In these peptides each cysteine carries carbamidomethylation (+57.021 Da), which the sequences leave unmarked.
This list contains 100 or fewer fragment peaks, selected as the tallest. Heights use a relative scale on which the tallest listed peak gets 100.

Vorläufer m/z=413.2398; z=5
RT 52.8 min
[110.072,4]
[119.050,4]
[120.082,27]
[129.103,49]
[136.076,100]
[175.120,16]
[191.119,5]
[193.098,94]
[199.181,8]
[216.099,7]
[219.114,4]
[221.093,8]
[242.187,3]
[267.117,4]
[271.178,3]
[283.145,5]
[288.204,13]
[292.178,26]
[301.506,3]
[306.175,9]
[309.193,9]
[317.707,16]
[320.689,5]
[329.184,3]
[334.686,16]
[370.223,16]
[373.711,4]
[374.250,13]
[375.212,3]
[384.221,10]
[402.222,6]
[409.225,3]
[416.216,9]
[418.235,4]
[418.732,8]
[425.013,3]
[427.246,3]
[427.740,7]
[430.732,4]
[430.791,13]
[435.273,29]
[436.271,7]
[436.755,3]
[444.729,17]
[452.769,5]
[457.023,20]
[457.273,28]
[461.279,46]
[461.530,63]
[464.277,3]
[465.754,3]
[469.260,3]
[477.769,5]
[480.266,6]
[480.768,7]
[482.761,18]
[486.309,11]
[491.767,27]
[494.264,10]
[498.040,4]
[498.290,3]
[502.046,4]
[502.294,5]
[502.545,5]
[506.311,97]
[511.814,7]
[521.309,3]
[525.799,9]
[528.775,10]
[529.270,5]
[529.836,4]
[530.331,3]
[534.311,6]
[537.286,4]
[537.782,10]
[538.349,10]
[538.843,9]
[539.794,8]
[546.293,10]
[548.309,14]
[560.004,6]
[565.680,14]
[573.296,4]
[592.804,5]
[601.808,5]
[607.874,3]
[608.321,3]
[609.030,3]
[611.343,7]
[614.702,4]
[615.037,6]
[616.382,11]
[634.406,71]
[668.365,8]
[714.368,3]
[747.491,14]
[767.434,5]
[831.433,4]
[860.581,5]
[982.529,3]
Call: GYFARVHGVSQLIKAFLR
Probability correct: 0.99
Next best: none close
Modified residues: none
Error: -0.5 ppm
Matched intensity: 54%
Bonds covered: 13 of 17
Taxon: Homo sapiens
Order not fixed by the main ion series: G1-Y2, A4-H7
Annotated peaks: 110.07 (immonium H), 120.08 (immonium F), 136.08 (immonium Y), 175.12 (y1), 191.12 (int FA-CO), 193.10 (a2), 216.10 (int SQ), 219.11 (int FA), 221.09 (b2), 242.19 (int IK), 271.18 (y2-NH3), 288.20 (y2), 309.19 (y5-NH3^2+), 317.71 (y5^2+), 329.18 (int SQL), 374.25 (y6^2+), 416.22 (b7^2+), 430.79 (y7^2+), 435.27 (y3), 444.73 (b8^2+), 464.28 (int ARVH), 486.31 (y8-NH3^2+), 494.26 (b9^2+), 506.31 (y4), 528.78 (b10-H2O^2+), 529.27 (b10-NH3^2+), 537.78 (b10^2+), 565.68 (y15^3+), 592.80 (b11-H2O^2+), 601.81 (b11^2+), 607.87 (y11-NH3^2+), 614.70 (y16^3+), 615.04 (y16^3+ M+1), 616.38 (y11^2+), 634.41 (y5), 747.49 (y6), 831.43 (b7), 860.58 (y7)

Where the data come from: organism=Homo sapiens. The digest was prepared with trypsin. The experiment used HCD for fragmentation.